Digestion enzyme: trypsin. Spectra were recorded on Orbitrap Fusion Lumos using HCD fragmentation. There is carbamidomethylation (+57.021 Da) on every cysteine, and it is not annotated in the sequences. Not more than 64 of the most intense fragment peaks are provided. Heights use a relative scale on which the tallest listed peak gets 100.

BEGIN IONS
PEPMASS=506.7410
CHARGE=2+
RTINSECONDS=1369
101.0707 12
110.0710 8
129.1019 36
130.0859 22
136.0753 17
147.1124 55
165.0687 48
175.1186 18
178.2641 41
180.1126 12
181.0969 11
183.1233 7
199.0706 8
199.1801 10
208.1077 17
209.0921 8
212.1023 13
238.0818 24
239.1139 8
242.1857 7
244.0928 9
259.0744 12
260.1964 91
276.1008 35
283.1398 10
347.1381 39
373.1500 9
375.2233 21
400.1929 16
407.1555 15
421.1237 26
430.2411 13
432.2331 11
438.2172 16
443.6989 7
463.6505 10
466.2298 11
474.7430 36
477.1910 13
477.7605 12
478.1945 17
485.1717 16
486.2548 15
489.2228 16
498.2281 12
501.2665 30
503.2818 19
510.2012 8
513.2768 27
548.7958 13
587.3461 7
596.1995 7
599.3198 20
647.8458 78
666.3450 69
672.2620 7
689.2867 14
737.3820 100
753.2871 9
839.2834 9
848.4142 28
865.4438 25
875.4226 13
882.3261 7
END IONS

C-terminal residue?
Lysine (K)

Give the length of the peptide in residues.
Residue count: 8.

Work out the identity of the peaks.
147.1124  y1+
260.1964  y2+
375.2233  y3+
503.2818  y4+
666.3450  y5+
737.3820  y6+
865.4438  y7+
276.1008  b2+
347.1381  b3+
510.2012  b4+
753.2871  b6+
129.1019  y1-H2O+
130.0859  y1-NH3+
242.1857  y2-H2O+
486.2548  y4-NH3+
848.4142  y7-NH3+
212.1023  b2-CH4SO+
259.0744  b2-NH3+
283.1398  b3-CH4SO+
689.2867  b6-CH4SO+
474.7430  prec-CH4SO++
498.2281  prec-NH3++
244.0928  internal-QD
407.1555  internal-YQD
478.1945  internal-AYQD
101.0707  Q immonium
136.0753  Y immonium

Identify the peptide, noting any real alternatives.
M[Oxidation]QAYQDIK (0.99)